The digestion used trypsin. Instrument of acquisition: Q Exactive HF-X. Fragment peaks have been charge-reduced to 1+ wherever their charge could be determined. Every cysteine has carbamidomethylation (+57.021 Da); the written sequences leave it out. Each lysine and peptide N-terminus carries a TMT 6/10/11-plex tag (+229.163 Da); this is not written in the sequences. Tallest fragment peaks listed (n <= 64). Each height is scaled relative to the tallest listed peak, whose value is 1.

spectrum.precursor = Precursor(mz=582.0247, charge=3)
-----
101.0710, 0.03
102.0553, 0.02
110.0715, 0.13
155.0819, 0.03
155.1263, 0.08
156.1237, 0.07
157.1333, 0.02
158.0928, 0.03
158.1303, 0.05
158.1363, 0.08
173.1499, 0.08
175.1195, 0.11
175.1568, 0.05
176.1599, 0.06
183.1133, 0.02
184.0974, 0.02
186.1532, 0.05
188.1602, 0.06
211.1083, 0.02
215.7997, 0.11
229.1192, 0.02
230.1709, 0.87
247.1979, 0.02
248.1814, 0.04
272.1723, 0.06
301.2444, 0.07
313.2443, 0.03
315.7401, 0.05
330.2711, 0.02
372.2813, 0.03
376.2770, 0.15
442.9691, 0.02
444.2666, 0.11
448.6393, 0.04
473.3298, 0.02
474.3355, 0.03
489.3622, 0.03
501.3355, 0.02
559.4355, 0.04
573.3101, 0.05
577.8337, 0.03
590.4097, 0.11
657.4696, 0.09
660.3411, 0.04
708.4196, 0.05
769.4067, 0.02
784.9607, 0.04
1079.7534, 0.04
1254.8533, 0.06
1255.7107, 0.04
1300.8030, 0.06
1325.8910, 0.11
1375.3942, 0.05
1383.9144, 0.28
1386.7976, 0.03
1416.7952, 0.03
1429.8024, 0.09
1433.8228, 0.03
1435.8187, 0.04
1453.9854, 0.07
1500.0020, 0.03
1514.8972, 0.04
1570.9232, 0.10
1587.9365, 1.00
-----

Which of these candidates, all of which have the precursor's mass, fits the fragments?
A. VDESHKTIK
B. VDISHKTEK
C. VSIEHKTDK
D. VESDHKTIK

Option A. Matched b and y ions stand at 11 for A, 4 for B, 2 for C and 8 for D.

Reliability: 99%
Peak identities: imm(E) = 102.0553; imm(H) = 110.0715; cleaved tag = 230.1709; a1 = 301.2444; y1 = 376.2770; b2 = 444.2666; y4²⁺ = 474.3355; y2 = 489.3622; b3 = 573.3101; b6²⁺ = 577.8337; y3 = 590.4097; b4 = 660.3411; y8²⁺ = 708.4196; b7 = 1255.7107; y7 = 1300.8030